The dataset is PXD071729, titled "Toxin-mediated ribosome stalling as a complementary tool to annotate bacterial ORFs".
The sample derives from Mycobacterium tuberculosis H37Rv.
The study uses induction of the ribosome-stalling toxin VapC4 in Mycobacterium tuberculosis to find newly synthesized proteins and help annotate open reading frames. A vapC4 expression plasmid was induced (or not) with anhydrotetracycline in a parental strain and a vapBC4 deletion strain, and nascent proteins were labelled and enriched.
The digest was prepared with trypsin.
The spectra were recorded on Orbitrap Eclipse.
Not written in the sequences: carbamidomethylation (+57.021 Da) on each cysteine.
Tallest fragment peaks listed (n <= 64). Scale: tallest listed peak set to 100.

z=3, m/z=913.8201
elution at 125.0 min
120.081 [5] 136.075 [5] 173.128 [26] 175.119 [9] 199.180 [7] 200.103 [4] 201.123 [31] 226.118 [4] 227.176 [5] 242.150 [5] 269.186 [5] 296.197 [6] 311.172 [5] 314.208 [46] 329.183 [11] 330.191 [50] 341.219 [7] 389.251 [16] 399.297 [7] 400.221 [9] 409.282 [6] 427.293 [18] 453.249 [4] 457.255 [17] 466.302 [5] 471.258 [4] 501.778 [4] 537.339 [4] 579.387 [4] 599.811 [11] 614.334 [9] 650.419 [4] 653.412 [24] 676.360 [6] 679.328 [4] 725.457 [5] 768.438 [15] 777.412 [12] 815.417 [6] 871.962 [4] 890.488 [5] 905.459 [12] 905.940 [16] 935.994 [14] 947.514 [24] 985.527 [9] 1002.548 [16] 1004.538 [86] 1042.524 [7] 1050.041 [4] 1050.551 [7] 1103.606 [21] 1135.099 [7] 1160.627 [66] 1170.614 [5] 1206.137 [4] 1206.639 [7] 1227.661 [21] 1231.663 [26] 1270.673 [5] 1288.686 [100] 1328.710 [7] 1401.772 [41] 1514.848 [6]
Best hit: SLQAAGLEVGAISDVTPQPHN(deam)GVRPPK
Estimated confidence: almost certain, 99%
PTMs: deamidation on N21 | Molecular formula: C119H195N35O39 | Error: +1.2 ppm | Backbone bonds with an ion: 16 of 26 | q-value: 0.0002 | Taxon: Mycobacterium tuberculosis | Stretches of unproven order: S1-L2, G6-L7, G10-A11, S13-V15, P17-Q18, G22-R24, P25-K27
Labelled peaks:
m/z 173.128: a(2)
m/z 200.103: internal AAG
m/z 201.123: b(2)
m/z 242.150: internal AGL
m/z 311.172: b(3)-H2O
m/z 329.183: b(3)
m/z 341.219: y(3)
m/z 400.221: b(4)
m/z 453.249: y(8)^2
m/z 471.258: b(5)
m/z 501.778: y(9)^2
m/z 614.334: y(11)^2
m/z 653.412: y(6)
m/z 768.438: y(7)
m/z 815.417: y(15)^2
m/z 871.962: y(16)^2
m/z 935.994: y(18)^2
m/z 985.527: y(19)^2
m/z 1002.548: y(9)
m/z 1050.041: y(20)^2
m/z 1050.551: y(20)^2+i
m/z 1135.099: y(22)^2
m/z 1170.614: y(23)^2
m/z 1206.137: y(24)^2
m/z 1206.639: y(24)^2+i
m/z 1227.661: y(11)
m/z 1328.710: y(12)